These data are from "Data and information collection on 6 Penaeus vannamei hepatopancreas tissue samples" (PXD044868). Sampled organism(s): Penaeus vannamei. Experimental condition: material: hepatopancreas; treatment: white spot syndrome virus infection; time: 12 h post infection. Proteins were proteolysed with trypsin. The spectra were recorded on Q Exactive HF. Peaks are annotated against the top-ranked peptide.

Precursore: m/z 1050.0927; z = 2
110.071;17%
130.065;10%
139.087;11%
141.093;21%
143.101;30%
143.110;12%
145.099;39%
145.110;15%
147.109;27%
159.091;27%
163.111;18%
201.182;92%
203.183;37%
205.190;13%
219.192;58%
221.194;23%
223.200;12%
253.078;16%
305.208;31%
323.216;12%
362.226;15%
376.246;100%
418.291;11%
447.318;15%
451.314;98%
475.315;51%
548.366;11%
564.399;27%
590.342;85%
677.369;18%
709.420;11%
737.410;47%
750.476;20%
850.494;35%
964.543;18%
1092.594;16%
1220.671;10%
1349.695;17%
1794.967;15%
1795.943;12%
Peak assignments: 451.314 (y1), 564.399 (y2), 750.476 (y3), 376.246 (b1), 475.315 (b2), 590.342 (b3), 737.410 (b4), 850.494 (b5), 964.543 (b6), 1092.594 (b7), 1349.695 (b9), 447.318 (a2), 709.420 (a4), 159.091 (imm(W))
Call: [+304.2054]-AVDFINQQEWIK[+304.2054]
P(correct): 99%
Alternatives: none close
Modifications: an iTRAQ 8-plex tag on the N-terminus and an iTRAQ 8-plex tag on K12; Chemical formula: C83[13C]14H151N23[15N]2O26; Monoisotopic mass: 2098.1672 Da; Share of listed intensity explained: 49%; Cleavages seen: 10 of 11; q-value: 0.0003